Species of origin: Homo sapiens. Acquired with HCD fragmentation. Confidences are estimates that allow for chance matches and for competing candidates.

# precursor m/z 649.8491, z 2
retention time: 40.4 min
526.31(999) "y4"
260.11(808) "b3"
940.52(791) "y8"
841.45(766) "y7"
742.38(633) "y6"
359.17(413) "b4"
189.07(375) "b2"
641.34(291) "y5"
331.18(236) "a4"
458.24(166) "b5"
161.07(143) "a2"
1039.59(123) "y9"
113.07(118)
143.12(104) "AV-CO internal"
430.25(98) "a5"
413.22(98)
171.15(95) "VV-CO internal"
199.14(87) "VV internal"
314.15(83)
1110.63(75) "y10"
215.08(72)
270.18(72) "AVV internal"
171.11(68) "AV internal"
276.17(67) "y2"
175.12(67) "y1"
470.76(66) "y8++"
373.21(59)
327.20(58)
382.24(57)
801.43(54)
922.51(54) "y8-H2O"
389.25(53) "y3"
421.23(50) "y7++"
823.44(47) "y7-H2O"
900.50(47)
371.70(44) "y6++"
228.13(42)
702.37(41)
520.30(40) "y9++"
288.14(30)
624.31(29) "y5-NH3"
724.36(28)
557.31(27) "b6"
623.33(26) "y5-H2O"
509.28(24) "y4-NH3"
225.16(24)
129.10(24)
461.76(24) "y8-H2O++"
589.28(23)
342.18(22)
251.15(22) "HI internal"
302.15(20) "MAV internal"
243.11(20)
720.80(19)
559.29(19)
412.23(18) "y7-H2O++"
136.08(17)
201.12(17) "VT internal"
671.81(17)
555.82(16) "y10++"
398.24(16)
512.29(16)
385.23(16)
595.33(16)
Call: GMAVVVTN[Deamidated]HITR, firm, 99%
Modifications: deamidation on N8; Elemental formula: C55H95N17O17S; Monoisotopic mass: 1297.6813 Da; Intensity explained: 87%; Protein: DNA repair protein RAD51 homolog 4 (RAD51D, O75771); Residues whose order the peaks leave open: G1-M2